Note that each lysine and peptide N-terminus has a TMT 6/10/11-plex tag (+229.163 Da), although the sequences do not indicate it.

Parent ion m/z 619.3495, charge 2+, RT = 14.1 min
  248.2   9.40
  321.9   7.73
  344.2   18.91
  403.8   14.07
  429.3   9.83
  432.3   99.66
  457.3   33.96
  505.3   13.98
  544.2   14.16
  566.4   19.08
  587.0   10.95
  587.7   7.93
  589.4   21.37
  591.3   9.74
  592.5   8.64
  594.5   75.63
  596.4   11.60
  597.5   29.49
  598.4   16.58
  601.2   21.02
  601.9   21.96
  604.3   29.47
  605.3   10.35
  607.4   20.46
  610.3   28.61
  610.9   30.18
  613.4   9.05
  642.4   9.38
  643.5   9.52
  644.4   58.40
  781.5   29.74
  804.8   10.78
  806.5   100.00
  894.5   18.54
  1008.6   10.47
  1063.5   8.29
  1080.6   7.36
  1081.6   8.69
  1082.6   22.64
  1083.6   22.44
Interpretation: NLHPDVTGR
Posterior probability: 99%
Alternatives: none in contention
Calculated mass: 1236.6778 Da; Precursor error: +5.4 ppm; Intensity explained: 56%; Backbone bonds with an ion: 5 of 8; Protein's organism: Homo sapiens; Measured neutral mass: 1236.684 Da; Stretches of unproven order: P4-D5, V6-G8
Fragment annotation:
432.3	y4
644.4	y6
781.5	y7
894.5	y8
344.2	b1
457.3	b2
594.5	b3
806.5	b5
403.8	b5++
1063.5	b8
429.3	a2
566.4	a3
610.3	prec-H2O++

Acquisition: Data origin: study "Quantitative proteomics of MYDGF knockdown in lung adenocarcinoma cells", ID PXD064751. Organism of origin: Homo sapiens. The peptides result from digestion with trypsin. Recorded with CID fragmentation (instrument: Orbitrap Fusion Lumos). Fragment tolerance: 0.5 m/z.